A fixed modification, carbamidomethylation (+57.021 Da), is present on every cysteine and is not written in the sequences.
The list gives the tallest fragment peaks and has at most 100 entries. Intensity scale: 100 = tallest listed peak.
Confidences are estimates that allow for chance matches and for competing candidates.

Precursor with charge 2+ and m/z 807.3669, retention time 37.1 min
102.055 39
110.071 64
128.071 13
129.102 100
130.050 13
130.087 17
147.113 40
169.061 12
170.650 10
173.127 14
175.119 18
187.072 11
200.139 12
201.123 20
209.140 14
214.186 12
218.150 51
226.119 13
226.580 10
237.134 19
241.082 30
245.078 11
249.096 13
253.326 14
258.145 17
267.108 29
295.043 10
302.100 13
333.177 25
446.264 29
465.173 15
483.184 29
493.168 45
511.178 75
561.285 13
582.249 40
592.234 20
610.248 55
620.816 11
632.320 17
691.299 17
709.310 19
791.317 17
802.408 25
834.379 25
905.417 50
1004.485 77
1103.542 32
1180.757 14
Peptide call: EDEHVVASDADLDAK
How sure: 99%
Calculated mass: 1612.7217 Da
Matched intensity: 81%
Bonds covered: 12 of 14
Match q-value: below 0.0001
From protein: Islet cell autoantigen 1 (ICA1, Q05084)
Protein's organism: Homo sapiens
Neutral mass: 1612.719 Da
Order not shown by the fragments: E1-D2, S8-D9
Fragment assignments: 102.055 -> a1, 110.071 -> immonium H, 129.102 -> y1-H2O, 130.087 -> y1-NH3, 147.113 -> y1, 187.072 -> int(DA), 200.139 -> y2-H2O, 201.123 -> y2-NH3, 209.140 -> int(HV-CO), 218.150 -> y2, 237.134 -> int(HV), 245.078 -> b2, 249.096 -> int(EH-H2O), 258.145 -> int(VAS), 267.108 -> int(EH), 302.100 -> int(DAD), 333.177 -> y3, 446.264 -> y4, 483.184 -> a4, 493.168 -> b4-H2O, 511.178 -> b4, 561.285 -> y5, 582.249 -> a5, 592.234 -> b5-H2O, 610.248 -> b5, 620.816 -> y12^2, 632.320 -> y6, 691.299 -> b6-H2O, 709.310 -> b6, 834.379 -> y8, 905.417 -> y9, 1004.485 -> y10, 1103.542 -> y11

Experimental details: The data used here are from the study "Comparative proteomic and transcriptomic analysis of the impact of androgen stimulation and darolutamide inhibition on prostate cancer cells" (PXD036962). Sample organism: Homo sapiens. Sample details: strain: VCaP; material: prostate cancer cell line. Proteins were digested with trypsin. Acquisition details: instrument Q Exactive Plus, fragmentation HCD.